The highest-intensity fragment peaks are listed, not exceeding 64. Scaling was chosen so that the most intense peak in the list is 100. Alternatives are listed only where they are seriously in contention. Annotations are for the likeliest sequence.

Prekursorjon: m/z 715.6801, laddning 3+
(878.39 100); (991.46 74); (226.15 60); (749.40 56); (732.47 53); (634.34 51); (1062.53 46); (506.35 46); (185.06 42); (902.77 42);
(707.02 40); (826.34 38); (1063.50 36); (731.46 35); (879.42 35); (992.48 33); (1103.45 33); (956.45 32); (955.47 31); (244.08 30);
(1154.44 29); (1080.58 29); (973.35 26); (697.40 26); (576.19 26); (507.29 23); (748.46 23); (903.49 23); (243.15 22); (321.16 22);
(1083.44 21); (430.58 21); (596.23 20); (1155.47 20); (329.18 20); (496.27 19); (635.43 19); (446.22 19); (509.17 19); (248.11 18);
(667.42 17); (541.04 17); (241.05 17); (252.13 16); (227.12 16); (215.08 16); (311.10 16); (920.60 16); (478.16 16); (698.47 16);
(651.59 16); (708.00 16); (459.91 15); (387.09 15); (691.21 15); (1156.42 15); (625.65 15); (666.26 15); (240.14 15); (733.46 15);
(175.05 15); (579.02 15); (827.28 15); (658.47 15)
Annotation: [(878.39, "y(7)"), (991.46, "y(8)"), (749.40, "y(6)"), (634.34, "y(5)"), (1062.53, "y(9)"), (506.35, "y(4)"), (185.06, "y(1)"), (826.34, "b(7)"), (1063.50, "y(9) M+1"), (879.42, "y(7) M+1"), (992.48, "y(8) M+1"), (955.47, "b(8)"), (1154.44, "b(10)"), (697.40, "b(6)"), (321.16, "y(2)"), (1083.44, "b(9)"), (596.23, "b(5)"), (1155.47, "b(10) M+1"), (496.27, "y(8)^2+"), (635.43, "y(5) M+1"), (509.17, "b(4)"), (248.11, "b(2)-H2O"), (478.16, "b(8)^2+"), (827.28, "b(7) M+1")]
Possible peptides:
#1 K(+8.01)EENSTEEQALEDQNAK(+8.01)R(+10.01), very strong
Molecular formula: C66[13C]18H139N19[15N]8O37
Theoretical neutral mass: 2144.0192 Da
Mass error: -0.3 ppm
Bonds covered: 13 of 17
Source protein: Something about silencing protein 10 (UTP3, Q9NQZ2)
Position in protein: 392-409
Taxon: Homo sapiens
Order not shown by the fragments: K1-N4, N15-A16

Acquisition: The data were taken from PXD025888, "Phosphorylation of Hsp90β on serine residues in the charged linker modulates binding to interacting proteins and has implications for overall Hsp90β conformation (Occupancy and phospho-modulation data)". The sample is from Homo sapiens. Acquired on Orbitrap Fusion. Expect fragment mass errors of up to 0.5 m/z.